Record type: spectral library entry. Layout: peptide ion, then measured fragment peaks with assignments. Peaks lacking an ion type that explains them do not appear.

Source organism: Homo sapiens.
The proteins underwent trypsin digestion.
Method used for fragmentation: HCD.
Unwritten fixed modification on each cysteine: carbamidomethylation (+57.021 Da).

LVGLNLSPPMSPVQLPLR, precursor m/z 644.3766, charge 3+
169.134[19] <int PV-CO>
185.165[24] <a2>
197.128[14] <int PV>
213.159[15] <b2>
270.181[12] <b3>
285.154[8] <int GLN>
325.187[13] <int PVQ>
385.256[37] <y3>
411.763[43] <y7++>
413.184[25] <int SPPM>
455.279[17] <y8++>
497.307[9] <b5>
498.340[32] <y4>
608.845[19] <y11-H2O++>
610.394[8] <b6>
617.852[66] <y11++>
626.398[78] <y5>
679.413[35] <b7-H2O>
697.424[22] <b7>
725.466[29] <y6>
794.477[12] <b8>
822.518[100] <y7>
909.550[52] <y8>
1022.565[9] <b10>
1040.589[16] <y9>
1109.592[9] <b11>
1137.645[23] <y10>
1234.694[14] <y11>
Match confidence: 99%

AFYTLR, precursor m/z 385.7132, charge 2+
120.081[61] <imm(F)>
136.076[13] <imm(Y)>
158.092[2] <y1-NH3>
175.119[19] <y1>
187.144[1] <int TL-CO>
191.118[54] <a2>
197.129[7] <int TL-H2O>
215.138[5] <int TL>
219.112[8] <b2>
237.123[1] <int YT-CO>
247.107[1] <int YT-H2O>
265.117[3] <int YT>
271.176[6] <y2-NH3>
288.202[10] <y2>
372.223[2] <y3-NH3>
389.250[25] <y3>
534.303[8] <y4-H2O>
552.313[100] <y4>
699.379[8] <y5>
Match confidence: 99%

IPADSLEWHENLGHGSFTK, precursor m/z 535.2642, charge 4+
248.160[10] <y2>
284.125[29] <int PAD>
338.674[18] <y6++>
506.993[82] <y18++++>
507.244[100] <y18++++ isotope>
539.282[39] <y5>
613.797[33] <y11++>
614.296[41] <y11++ isotope>
619.623[21] <y16+++>
643.304[49] <y17+++>
675.652[18] <y18+++>
675.989[38] <y18+++ isotope>
698.325[16] <y12-NH3++>
706.838[10] <y12++>
733.361[32] <y7>
762.360[14] <y13-H2O++>
771.363[35] <y13++>
871.418[22] <y15++>
871.921[27] <y15++ isotope>
928.929[23] <y16++>
960.488[18] <y9>
1089.540[19] <y10>
1226.588[18] <y11>
Match confidence: 99%